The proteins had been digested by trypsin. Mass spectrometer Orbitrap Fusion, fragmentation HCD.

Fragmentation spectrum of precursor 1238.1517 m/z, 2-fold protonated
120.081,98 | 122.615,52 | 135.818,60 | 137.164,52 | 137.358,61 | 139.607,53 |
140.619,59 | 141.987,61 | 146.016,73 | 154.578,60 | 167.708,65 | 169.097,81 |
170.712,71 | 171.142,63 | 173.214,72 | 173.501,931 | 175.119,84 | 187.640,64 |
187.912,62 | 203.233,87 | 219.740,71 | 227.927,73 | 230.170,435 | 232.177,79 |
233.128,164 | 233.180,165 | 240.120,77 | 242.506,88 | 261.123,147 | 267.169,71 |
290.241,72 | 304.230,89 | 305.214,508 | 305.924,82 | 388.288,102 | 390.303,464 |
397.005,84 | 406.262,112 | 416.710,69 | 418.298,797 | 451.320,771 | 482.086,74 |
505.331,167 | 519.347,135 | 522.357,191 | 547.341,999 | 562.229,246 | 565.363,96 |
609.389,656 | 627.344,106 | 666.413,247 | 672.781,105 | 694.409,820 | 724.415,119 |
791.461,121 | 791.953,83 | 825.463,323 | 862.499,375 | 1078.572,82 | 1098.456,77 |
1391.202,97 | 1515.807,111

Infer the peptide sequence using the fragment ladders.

With a charge of 2+, the precursor at m/z 1238.1517 amounts to 2474.289 Da as a neutral molecule.

y series (read from the C-terminus; start 19.018, water plus a proton):
y1 451.320: +432.302 = K(+304.21)
y2 522.357: +71.037 = A
y3 609.389: +87.032 = S
y4 724.415: +115.026 = D
y5 825.463: +101.048 = T
How far from the last y ion to MH+? 1649.83 = a gap, not read here

b series, N-terminal residue first, counted from a proton (1.007):
b1 418.298: +417.291 = L/I with the terminal +304.21
b2 547.341: +129.043 = E
b3 694.409: +147.068 = F
b4 791.461: +97.052 = P
b5 862.499: +71.038 = A

Across the two ladders, b 862.499 to the complement of y 825.463: 788.34 = a gap, not read here

Combined: [+304.2071]-LEFPA[788.34 Da]TDSAK[+304.2071]. These steps give only the mass of each gap. Leu and Ile weigh the same, so both are written L.

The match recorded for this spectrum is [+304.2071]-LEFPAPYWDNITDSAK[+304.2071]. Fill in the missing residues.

The gap of 788.34 is PYWDNI, calculated 788.349.
The whole peptide comes to 2474.298 Da, against 2474.289 measured.

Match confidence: almost certain
Fragment ions:
| m/z | ion |
|---|---|
| 451.320 | y1+ |
| 522.357 | y2+ |
| 609.389 | y3+ |
| 724.415 | y4+ |
| 825.463 | y5+ |
| 418.298 | b1+ |
| 547.341 | b2+ |
| 694.409 | b3+ |
| 791.461 | b4+ |
| 862.499 | b5+ |
| 505.331 | y2-NH3+ |
| 390.303 | a1+ |
| 519.347 | a2+ |
| 666.413 | a3+ |
| 169.097 | internal PA |
| 233.128 | internal PY-CO |
| 261.123 | internal PY |
| 562.229 | internal PYWD |
| 120.081 | immonium F |
| 305.214 | tag ion |